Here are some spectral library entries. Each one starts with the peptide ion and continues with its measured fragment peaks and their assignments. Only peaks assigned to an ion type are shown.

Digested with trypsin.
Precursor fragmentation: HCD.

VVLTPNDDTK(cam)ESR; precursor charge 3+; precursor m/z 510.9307
171.149   57 <a2>
175.119   5 <y1>
184.108   2 <int(PN-CO)>
185.165   3 <int(VL-CO)>
187.144   13 <int(LT-CO)>
197.129   1 <int(LT-H2O)>
199.144   34 <b2>
212.102   9 <int(PN)>
213.160   3 <int(VL)>
215.139   8 <int(LT)>
262.151   14 <y2>
312.230   1 <b3>
314.205   1 <int(VLT)>
327.131   5 <int(PND)>
339.182   9 <y5^2>
391.195   6 <y3>
442.156   5 <int(PNDD)>
454.203   2 <y7^2>
502.720   3 <y8-NH3^2>
550.754   3 <y9-H2O^2>
551.247   12 <y9-NH3^2>
559.756   100 <y9^2>
576.314   8 <y4>
601.277   3 <y10-H2O^2>
610.279   19 <y10^2>
658.313   5 <y11-NH3^2>
677.357   17 <y5>
792.379   13 <y6>
890.390   2 <y7-NH3>
907.413   21 <y7>
1004.428   2 <y8-NH3>
1021.452   29 <y8>
1118.509   30 <y9>
Confidence in the match: 90%

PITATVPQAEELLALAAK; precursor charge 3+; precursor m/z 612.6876
147.112   28 <y1>
169.134   33 <int(VP-CO)>
173.092   13 <int(TA)>
183.149   37 <a2>
185.128   15 <int(LA)>
197.128   18 <int(VP)>
198.124   14 <int(PQ-CO)>
201.086   18 <int(AE)>
201.123   6 <y2-NH3>
211.144   31 <b2>
215.139   7 <int(IT)>
218.150   27 <y2>
226.119   100 <int(PQ)>
256.165   7 <int(ALA)>
259.092   6 <int(EE)>
271.177   5 <y3-H2O>
289.186   26 <y3>
294.181   19 <b3-H2O>
297.155   29 <int(PQA)>
298.210   5 <int(LLA)>
312.191   30 <b3>
327.202   13 <int(ALAA)>
330.131   5 <int(AEE)>
365.218   11 <b4-H2O>
369.250   5 <int(LALA)>
372.177   5 <int(EEL)>
383.227   19 <b4>
402.271   33 <y4>
426.199   17 <int(PQAE)>
443.216   7 <int(AEEL)>
466.266   82 <b5-H2O>
473.308   60 <y5>
484.276   37 <b5>
555.242   26 <int(PQAEE)>
565.335   95 <b6-H2O>
583.345   49 <b6>
586.392   58 <y6>
618.848   20 <y12-NH3^2>
627.355   28 <y12^2>
627.858   30 <y12^2 M+1>
668.324   11 <int(PQAEEL)>
680.394   5 <b7>
699.476   35 <y7>
808.444   14 <b8>
828.517   47 <y8>
879.482   5 <b9>
957.561   39 <y9>
1028.599   61 <y10>
1137.564   4 <b11>
1156.651   4 <y11>
1253.700   12 <y12>
Confidence in the match: 99%

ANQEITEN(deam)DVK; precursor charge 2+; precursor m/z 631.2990
147.113   44 <y1>
158.092   6 <a2>
169.060   27 <b2-NH3>
186.087   35 <b2>
213.086   5 <int(TE-H2O)>
215.138   6 <int(IT)>
228.170   6 <y2-H2O>
230.112   4 <int(QE-CO)>
231.097   8 <int(TE)>
240.097   10 <int(QE-H2O)>
243.109   17 <int(NQ)>
243.132   9 <int(EI)>
246.181   73 <y2>
258.107   46 <int(QE)>
297.119   34 <b3-NH3>
314.145   22 <b3>
353.183   27 <int(QEI-H2O)>
360.105   5 <int(EN(deam)D)>
361.207   36 <y3>
371.193   29 <int(QEI)>
372.150   8 <int(NQE)>
426.163   24 <b4-NH3>
443.188   21 <b4>
461.153   19 <int(TEN(deam)D)>
476.234   70 <y4>
529.752   32 <y9-H2O^2>
587.265   10 <y5-H2O>
605.280   38 <y5>
688.319   6 <y6-H2O>
706.326   100 <y6>
819.409   73 <y7>
930.444   7 <y8-H2O>
948.456   44 <y8>
1059.493   24 <y9-NH3>
1076.514   18 <y9>
Confidence in the match: 99%

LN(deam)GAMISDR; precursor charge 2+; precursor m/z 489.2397
145.060   1 <int(N(deam)G-CO)>
158.093   3 <y1-NH3>
173.055   7 <int(N(deam)G)>
175.119   30 <y1>
201.123   2 <a2>
203.066   1 <int(SD)>
211.107   2 <b2-H2O>
229.118   9 <b2>
244.093   19 <int(N(deam)GA)>
286.142   2 <b3>
290.147   3 <y2>
339.164   2 <b4-H2O>
360.154   4 <y3-NH3>
375.134   7 <int(N(deam)GAM)>
377.177   24 <y3>
621.301   45 <y5>
692.338   14 <y6>
749.361   42 <y7>
846.380   6 <y8-H2O>
864.386   100 <y8>
Confidence in the match: 99%